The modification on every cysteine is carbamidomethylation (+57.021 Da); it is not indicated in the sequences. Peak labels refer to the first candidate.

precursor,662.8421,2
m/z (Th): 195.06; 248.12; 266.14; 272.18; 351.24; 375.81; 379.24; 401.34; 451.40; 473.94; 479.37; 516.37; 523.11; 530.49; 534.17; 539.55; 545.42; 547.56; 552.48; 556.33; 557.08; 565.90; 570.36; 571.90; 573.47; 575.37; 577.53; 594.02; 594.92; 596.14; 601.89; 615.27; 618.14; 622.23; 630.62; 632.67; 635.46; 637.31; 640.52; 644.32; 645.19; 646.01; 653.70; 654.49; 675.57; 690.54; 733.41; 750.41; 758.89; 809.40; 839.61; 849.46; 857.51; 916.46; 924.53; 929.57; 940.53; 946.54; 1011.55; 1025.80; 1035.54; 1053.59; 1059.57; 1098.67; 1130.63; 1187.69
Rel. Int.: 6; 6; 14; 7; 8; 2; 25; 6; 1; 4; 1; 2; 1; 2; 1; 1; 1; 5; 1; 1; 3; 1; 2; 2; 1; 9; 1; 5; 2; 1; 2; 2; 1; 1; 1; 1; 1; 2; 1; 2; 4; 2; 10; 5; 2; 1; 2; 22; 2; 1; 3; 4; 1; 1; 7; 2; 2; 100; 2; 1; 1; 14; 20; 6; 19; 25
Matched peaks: y2 (272.18), y3 (401.34), y6 (750.41), y7 (849.46), y8 (946.54), y8^2+ (473.94), y9 (1059.57), y9^2+ (530.49), y10 (1130.63), y11 (1187.69), b2 (195.06), b3 (266.14), b4 (379.24), b6 (575.37), b9 (924.53), b10 (1053.59), y6-17 (733.41), y8-17 (929.57), b3-18 (248.12), a4 (351.24), parent-18^2+ (653.70)
Call: HGALPVPHDEPR
Probability correct: 0.99
Molecular formula: C58H89N19O17; Calculated monoisotopic mass: 1323.6684 Da; Error: +1.0 ppm; Matched intensity: 79%; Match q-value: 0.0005; Order not fixed by the main ion series: P7-D9, P11-R12

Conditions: Conditions of this sample: run type: fraction series; organism: Candidatus Nanohaloarchaeum antarcticus with Halorubrum lacusprofundi (enrichment co-culture); material: cells (whole cell protein extract); extract: SDS-PAGE gel slice, in-gel trypsin digest; fraction: gel slice 175-315 kDa. Proteolysis: trypsin. The instrument was Orbitrap Fusion Lumos. Fragment m/z values are accurate only to about 0.5.